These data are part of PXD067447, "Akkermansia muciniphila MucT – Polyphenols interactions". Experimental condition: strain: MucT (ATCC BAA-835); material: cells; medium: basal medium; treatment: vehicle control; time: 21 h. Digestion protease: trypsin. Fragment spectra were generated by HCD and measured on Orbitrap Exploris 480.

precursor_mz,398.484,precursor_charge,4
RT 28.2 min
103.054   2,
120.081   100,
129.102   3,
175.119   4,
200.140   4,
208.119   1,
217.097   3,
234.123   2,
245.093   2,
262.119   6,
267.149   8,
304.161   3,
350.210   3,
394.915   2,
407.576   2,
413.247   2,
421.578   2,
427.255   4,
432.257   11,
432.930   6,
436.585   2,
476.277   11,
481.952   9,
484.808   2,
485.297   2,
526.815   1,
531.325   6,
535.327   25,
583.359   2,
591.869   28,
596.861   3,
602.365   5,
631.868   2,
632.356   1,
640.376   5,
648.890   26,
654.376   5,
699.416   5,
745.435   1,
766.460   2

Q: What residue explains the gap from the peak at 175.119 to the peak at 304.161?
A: The distance between the peaks is 129.042, which fits the residue mass of glutamate (E), 129.043.

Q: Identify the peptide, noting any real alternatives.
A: FFNLTRLPAVKER
Match confidence: 99%
Could also be: -

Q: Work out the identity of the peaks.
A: 120.081: F immonium, 175.119: y1+, 208.119: y3-NH3++, 234.123: internal FN-CO, 262.119: internal FN, 267.149: a2+, 304.161: y2+, 350.210: y6++, 394.915: y10+++, 432.257: y3+, 432.930: y11+++, 481.952: y12+++, 484.808: y8++, 526.815: y9-NH3++, 531.325: y4+, 535.327: y9++, 583.359: y10-NH3++, 591.869: y10++, 602.365: y5+, 640.376: y11-NH3++, 648.890: y11++, 699.416: y6+

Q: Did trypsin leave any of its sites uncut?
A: n = 2; after R6 and K11.

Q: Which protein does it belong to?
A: Uncharacterized protein (Amuc_0520, B2UNY8), residues 146 to 158.

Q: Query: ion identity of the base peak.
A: The annotation at m/z 120.081 is F immonium, which stands for the immonium ion of phenylalanine.